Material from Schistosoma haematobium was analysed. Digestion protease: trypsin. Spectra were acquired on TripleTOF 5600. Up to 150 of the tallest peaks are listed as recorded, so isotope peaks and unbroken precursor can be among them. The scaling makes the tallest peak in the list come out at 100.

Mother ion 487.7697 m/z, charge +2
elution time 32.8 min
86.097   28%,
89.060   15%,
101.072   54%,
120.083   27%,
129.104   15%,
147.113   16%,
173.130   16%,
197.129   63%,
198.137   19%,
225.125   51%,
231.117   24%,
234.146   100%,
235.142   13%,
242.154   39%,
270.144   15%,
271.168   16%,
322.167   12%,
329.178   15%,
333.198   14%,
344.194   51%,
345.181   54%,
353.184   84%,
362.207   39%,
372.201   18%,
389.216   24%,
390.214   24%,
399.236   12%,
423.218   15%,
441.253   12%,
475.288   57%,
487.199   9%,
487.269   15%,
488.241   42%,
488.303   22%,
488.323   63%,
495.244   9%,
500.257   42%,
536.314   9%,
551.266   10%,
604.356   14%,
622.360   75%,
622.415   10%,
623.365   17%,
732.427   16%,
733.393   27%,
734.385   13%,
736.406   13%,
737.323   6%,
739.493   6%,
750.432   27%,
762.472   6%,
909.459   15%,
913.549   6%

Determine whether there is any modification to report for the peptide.
The answer is yes: cyclisation to pyroglutamate on the N-terminus.

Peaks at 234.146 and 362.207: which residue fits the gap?
Gap of 128.061 observed, consistent with residue mass 128.059 for glutamine (Q).

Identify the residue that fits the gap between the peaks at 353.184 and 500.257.
They sit 147.073 apart, and that matches phenylalanine (F) (residue mass 147.068).

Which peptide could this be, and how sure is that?
* [-17.0265]-QIQFLQSK - firm, 99%

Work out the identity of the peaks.
y1 147.113 | y2 234.146 | y3 362.207 | y4 475.288 | y5 622.360 | b2 225.125 | b3 353.184 | b4 500.257 | y1-H2O 129.104 | y3-H2O 344.194 | y3-NH3 345.181 | y5-H2O 604.356 | y6-NH3 733.393 | a2 197.129 | imm. L/I 86.097 | imm. Q 101.072 | imm. F 120.083 | y5 13C 623.365

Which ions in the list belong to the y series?
y1, y2, y3, y4 and y5.